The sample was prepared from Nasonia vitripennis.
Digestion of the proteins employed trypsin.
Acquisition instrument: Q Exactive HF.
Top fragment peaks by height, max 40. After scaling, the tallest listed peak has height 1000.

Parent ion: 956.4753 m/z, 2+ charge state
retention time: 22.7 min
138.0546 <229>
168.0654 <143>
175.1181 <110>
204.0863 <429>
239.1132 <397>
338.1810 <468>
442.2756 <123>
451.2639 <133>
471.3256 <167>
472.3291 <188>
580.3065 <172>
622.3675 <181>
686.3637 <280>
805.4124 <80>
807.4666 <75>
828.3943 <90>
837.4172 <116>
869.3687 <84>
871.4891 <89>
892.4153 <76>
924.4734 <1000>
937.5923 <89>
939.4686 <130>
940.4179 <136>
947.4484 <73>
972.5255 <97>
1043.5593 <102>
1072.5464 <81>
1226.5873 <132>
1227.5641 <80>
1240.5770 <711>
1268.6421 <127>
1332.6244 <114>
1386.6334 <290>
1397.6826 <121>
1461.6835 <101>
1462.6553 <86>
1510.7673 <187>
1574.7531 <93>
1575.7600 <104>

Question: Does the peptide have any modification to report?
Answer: Yes, this peptide has carbamidomethylation on C6 and oxidation on M13.

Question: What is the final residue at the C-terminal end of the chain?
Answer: It is arginine (R).

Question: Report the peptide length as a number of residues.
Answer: It has 17 residues.

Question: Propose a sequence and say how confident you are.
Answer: THVLEC[Carbamidomethyl]EATGKPM[Oxidation]PVAR
Est. probability: 99%

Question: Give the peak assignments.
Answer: {"precursor-CH4SO^2": 924.4734, "b3": 338.1810, "b2": 239.1132, "y6": 686.3637, "y14-CH4SO": 1510.7673, "y6-CH4SO": 622.3675, "b5": 580.3065, "b8": 940.4179, "b4": 451.2639, "b11": 1226.5873, "y12-CH4SO": 1268.6421, "y4": 442.2756, "y13-CH4SO": 1397.6826, "y15^2": 837.4172, "y12": 1332.6244, "y1": 175.1181, "y14 M+1": 1575.7600, "y10": 1043.5593, "y13": 1461.6835, "y9": 972.5255, "y14": 1574.7531, "b7": 869.3687}

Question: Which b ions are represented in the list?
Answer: b2, b3, b4, b5, b7, b8 and b11.

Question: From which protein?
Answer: non-specific serine/threonine protein kinase (A0A7M7T6N7), residues 7730 to 7746; number of other genes with the same peptide: 9.

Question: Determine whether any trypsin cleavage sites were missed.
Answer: There are none.

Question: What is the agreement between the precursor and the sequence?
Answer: Referenced to the computed m/z of 956.4744, the error is +0.9 ppm.